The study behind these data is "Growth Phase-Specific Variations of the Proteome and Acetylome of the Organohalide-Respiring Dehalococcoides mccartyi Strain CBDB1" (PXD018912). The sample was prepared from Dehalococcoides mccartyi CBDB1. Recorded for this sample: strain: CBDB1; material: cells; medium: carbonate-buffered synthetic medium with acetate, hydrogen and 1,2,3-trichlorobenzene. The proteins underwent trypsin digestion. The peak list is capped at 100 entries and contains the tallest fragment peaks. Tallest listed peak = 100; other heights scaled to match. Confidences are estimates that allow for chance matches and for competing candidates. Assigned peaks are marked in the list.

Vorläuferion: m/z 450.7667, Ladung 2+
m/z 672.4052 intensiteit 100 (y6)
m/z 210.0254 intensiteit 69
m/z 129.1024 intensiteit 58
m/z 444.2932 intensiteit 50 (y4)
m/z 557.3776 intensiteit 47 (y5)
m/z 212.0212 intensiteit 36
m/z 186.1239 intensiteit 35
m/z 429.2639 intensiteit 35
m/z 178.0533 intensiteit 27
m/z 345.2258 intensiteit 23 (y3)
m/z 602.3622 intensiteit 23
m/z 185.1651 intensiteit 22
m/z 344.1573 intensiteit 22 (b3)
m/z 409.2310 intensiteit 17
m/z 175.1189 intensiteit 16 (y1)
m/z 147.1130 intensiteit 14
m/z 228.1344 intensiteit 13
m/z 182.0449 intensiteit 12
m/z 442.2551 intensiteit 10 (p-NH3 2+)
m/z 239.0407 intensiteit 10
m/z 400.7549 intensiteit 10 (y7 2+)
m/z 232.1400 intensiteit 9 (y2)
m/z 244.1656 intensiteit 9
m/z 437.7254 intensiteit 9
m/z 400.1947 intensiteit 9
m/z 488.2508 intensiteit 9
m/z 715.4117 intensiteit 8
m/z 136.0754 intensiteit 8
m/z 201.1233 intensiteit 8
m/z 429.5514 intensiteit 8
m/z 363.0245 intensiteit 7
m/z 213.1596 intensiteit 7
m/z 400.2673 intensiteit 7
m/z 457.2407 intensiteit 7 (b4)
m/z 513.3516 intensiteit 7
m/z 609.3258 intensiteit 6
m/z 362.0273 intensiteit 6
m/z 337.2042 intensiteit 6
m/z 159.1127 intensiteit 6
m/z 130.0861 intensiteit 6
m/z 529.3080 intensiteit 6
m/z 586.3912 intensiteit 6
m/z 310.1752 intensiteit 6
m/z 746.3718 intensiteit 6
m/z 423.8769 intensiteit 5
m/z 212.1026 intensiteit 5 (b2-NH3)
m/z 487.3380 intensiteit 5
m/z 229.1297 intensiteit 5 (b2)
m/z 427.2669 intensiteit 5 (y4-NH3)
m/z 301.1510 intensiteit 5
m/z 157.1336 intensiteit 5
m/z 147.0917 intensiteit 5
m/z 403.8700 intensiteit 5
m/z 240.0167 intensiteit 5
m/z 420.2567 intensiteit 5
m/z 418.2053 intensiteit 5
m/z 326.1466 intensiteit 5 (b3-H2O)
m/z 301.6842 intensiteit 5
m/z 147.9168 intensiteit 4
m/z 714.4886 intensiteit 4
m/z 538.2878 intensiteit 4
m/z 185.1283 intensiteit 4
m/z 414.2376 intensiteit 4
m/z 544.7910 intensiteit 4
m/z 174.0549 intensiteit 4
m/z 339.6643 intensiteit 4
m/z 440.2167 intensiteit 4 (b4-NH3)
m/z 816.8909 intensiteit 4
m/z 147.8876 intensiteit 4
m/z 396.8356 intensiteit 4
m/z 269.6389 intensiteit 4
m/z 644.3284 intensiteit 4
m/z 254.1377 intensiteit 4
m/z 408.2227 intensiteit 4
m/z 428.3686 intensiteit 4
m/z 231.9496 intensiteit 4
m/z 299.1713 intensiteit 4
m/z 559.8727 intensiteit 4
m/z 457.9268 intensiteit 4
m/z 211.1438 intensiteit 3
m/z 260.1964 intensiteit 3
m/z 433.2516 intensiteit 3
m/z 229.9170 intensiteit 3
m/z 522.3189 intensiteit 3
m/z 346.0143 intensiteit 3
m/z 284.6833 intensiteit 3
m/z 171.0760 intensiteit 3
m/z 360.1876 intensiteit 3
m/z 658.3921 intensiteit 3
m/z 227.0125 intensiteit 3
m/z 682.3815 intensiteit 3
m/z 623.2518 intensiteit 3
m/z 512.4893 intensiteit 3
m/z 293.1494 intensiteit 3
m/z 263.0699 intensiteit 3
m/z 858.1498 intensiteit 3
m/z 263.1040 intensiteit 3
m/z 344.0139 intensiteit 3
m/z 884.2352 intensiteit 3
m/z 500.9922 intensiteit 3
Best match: [Carbamyl]-GKDIVLGR (confidence 80%) / GK[Carbamyl]DIVLGR (confidence 5%)
These differ only in where the modification sits.
Source protein: FAD:protein FMN transferase (cbdbA1686, A0A916KNP9) | Residues: 167-174 | Protein's organism: Dehalococcoides mccartyi | Neutral mass: 899.519 Da